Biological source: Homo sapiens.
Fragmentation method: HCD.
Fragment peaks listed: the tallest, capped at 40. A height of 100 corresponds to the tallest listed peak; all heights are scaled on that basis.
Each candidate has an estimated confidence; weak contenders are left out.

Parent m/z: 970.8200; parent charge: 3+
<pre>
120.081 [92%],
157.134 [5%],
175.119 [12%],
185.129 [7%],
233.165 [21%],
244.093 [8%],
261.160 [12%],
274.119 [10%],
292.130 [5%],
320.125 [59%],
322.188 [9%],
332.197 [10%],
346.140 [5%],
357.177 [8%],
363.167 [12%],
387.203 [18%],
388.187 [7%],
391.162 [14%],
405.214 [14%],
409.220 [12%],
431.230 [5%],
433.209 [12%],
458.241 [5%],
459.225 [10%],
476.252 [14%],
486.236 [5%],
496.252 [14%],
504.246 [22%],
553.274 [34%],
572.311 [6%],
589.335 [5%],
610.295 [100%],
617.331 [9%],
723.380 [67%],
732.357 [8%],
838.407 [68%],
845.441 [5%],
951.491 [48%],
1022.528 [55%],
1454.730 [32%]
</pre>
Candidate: [+42.0106]-PTFVRSIPDGSEKGDFIALDLGGSSFR - probable
Elemental formula: C130H200N34O42 | Monoisotopic mass: 2909.4559 Da | Error: -6.1 ppm | Explained intensity: 80% | Backbone bonds with an ion: 12 of 26 | Residues the ladder does not order: P1-F3, V4-K13, G14-I17
Interpreted peaks:
<pre>
120.081 [92%] "Imm-F",
157.134 [5%] "internal IA-CO",
175.119 [12%] "y1",
185.129 [7%] "internal IA",
233.165 [21%] "internal FI-CO",
244.093 [8%] "unassigned",
261.160 [12%] "internal FI",
274.119 [10%] "unassigned",
292.130 [5%] "unassigned",
320.125 [59%] "internal GDF",
322.188 [9%] "y2",
332.197 [10%] "internal FIA",
346.140 [5%] "unassigned",
357.177 [8%] "unassigned",
363.167 [12%] "unassigned",
387.203 [18%] "unassigned",
388.187 [7%] "b3",
391.162 [14%] "unassigned",
405.214 [14%] "unassigned",
409.220 [12%] "y3",
431.230 [5%] "unassigned",
433.209 [12%] "internal GDFI",
458.241 [5%] "unassigned",
459.225 [10%] "unassigned",
476.252 [14%] "y9++",
486.236 [5%] "unassigned",
496.252 [14%] "y4",
504.246 [22%] "unassigned",
553.274 [34%] "y5",
572.311 [6%] "unassigned",
589.335 [5%] "unassigned",
610.295 [100%] "y6",
617.331 [9%] "unassigned",
723.380 [67%] "y7",
732.357 [8%] "unassigned",
838.407 [68%] "y8",
845.441 [5%] "unassigned",
951.491 [48%] "y9",
1022.528 [55%] "y10",
1454.730 [32%] "y14"
</pre>